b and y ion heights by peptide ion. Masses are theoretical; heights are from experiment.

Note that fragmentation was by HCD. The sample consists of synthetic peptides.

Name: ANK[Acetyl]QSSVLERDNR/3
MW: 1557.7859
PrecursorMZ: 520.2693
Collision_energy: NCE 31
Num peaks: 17
175.119 3 y1
186.087 11 b2
280.649 2 y4²⁺
289.162 48 y2
345.170 1 y5²⁺
356.193 24 b3
401.712 4 y6²⁺
404.189 1 y3
451.246 4 y7²⁺
484.251 1 b4
494.762 17 y8²⁺
538.278 99 y9²⁺
560.290 2 y4
602.307 100 y10²⁺
687.360 93 y11²⁺
692.844 8 b12²⁺
744.382 12 y12²⁺

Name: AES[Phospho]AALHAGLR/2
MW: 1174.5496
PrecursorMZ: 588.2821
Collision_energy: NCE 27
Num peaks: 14
175.119 33 y1
201.087 20 b2
277.164 9 y5²⁺
345.224 31 y3
404.743 25 y8²⁺
416.262 62 y4
488.242 27 y9²⁺
510.160 10 b5
553.320 100 y5
666.405 75 y6
737.442 52 y7
760.303 13 b7
808.479 40 y8
975.477 18 y9

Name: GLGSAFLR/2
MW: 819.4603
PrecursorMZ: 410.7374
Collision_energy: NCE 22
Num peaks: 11
171.113 27 b2
175.119 2 y1
228.134 4 b3
288.203 2 y2
315.166 2 b4
325.685 1 y6²⁺
382.227 2 y7²⁺
435.271 8 y3
506.309 12 y4
593.341 10 y5
650.362 100 y6

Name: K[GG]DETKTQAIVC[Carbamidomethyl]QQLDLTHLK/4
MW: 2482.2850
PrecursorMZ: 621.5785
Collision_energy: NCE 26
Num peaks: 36
147.113 11 y1
260.197 7 y2
306.197 6 y5²⁺
358.172 5 b2
363.711 4 y6²⁺
397.256 4 y3
410.223 3 b10³⁺
420.253 10 y7²⁺
463.566 5 b11³⁺
473.235 4 b7²⁺
484.282 5 y8²⁺
498.303 14 y4
506.252 12 b12³⁺
508.754 23 b8²⁺
548.939 14 b13³⁺
556.303 6 y14³⁺
565.296 50 b9²⁺
586.633 4 b14³⁺
611.388 20 y5
614.830 61 b10²⁺
628.327 7 y10²⁺
677.861 7 y11²⁺
694.846 36 b11²⁺
709.381 4 y18³⁺
726.414 100 y6
742.039 6 b18³⁺
747.723 4 y19³⁺
758.875 29 b12²⁺
769.922 8 y13²⁺
822.904 26 b13²⁺
839.499 64 y7
936.960 4 b15²⁺
967.557 16 y8
1016.501 9 b8
1129.585 8 b9
1228.653 9 b10

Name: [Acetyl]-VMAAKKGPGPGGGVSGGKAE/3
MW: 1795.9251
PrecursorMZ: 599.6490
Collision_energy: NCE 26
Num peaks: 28
148.060 16 y1
219.098 43 y2
273.127 80 b2
344.164 64 b3
415.201 23 b4
458.230 16 y11²⁺
461.235 10 y5
535.267 14 y13²⁺
548.267 28 y6
563.778 9 y14²⁺
625.340 20 b14²⁺
627.826 33 y15²⁺
668.856 7 b15²⁺
691.873 43 y16²⁺
725.877 43 b17²⁺
727.392 84 y17²⁺
728.412 28 b7
761.379 9 y9
762.910 100 y18²⁺
789.925 65 b18²⁺
818.400 14 y10
825.465 13 b8
828.430 72 y19²⁺
882.487 10 b9
915.453 10 y11
972.474 9 y12
1036.561 14 b11
1126.549 12 y14